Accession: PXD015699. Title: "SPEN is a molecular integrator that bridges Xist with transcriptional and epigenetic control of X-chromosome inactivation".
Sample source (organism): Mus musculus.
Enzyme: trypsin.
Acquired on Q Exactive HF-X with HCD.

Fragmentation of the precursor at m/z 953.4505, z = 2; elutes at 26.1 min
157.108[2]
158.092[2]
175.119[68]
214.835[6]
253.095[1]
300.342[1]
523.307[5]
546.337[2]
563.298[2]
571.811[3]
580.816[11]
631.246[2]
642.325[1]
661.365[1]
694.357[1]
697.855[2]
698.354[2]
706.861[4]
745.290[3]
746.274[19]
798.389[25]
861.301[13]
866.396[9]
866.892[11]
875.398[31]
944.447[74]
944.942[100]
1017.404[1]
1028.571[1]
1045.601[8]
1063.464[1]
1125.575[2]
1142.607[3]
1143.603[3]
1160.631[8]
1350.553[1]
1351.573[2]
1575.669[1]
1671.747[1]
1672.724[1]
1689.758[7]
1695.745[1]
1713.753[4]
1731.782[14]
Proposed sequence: SYNEHDDRVSFPQRR
How sure: near certain, 99%
Mods: none | Molecular formula: C80H120N28O27 | Intensity explained: 79% | Cleavages seen: 7 of 14 | Species: Mus musculus | Precursor neutral mass: 1904.886 Da
Peak annotations:
175.119	y1
1045.601	y8
523.307	y8²⁺
1160.631	y9
580.816	y9²⁺
706.861	y11²⁺
631.246	b5
746.274	b6
861.301	b7
1017.404	b8
1575.669	b13
1731.782	b14
866.396	b14²⁺
157.108	y1-H2O
158.092	y1-NH3
1028.571	y8-NH3
1142.607	y9-H2O
1143.603	y9-NH3
571.811	y9-H2O²⁺
697.855	y11-H2O²⁺
698.354	y11-NH3²⁺
944.447	prec-H2O²⁺
944.942	prec-NH3²⁺
253.095	int. HD
866.892	b14²⁺+i